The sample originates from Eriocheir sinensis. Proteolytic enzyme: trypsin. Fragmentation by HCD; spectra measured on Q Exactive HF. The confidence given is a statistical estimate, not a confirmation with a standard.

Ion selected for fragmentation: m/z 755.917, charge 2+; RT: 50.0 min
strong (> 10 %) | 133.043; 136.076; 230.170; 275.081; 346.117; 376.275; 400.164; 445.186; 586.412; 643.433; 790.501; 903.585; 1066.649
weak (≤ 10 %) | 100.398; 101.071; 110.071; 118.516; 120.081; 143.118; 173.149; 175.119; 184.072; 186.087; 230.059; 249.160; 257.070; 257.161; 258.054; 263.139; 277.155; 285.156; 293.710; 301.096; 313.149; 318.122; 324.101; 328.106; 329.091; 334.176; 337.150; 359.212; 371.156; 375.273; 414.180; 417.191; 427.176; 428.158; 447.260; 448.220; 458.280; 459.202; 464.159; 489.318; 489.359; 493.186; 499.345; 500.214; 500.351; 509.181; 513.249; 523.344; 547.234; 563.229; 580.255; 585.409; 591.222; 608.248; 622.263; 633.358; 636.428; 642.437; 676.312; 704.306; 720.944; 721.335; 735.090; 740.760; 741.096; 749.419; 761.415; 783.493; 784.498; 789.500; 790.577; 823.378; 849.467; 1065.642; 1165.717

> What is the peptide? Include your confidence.
C(cam)NAVYLFGPLK(tmt) (99%)

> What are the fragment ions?
376.275 is y1, 489.359 is y2, 586.412 is y3, 643.433 is y4, 790.501 is y5, 903.585 is y6, 1066.649 is y7, 1165.717 is y8, 275.081 is b2, 346.117 is b3, 445.186 is b4, 608.248 is b5, 721.335 is b6, 257.070 is b2-H2O, 258.054 is b2-NH3, 328.106 is b3-H2O, 329.091 is b3-NH3, 427.176 is b4-H2O, 428.158 is b4-NH3, 591.222 is b5-NH3, 704.306 is b6-NH3, 133.043 is a1, 318.122 is a3, 417.191 is a4, 580.255 is a5, 186.087 is int(NA), 249.160 is int(YL-CO), 263.139 is int(VY), 277.155 is int(YL), 285.156 is int(NAV), 334.176 is int(AVY), 447.260 is int(AVYL), 448.220 is int(NAVY), 120.081 is F immonium, 136.076 is Y immonium, 230.170 is intact tag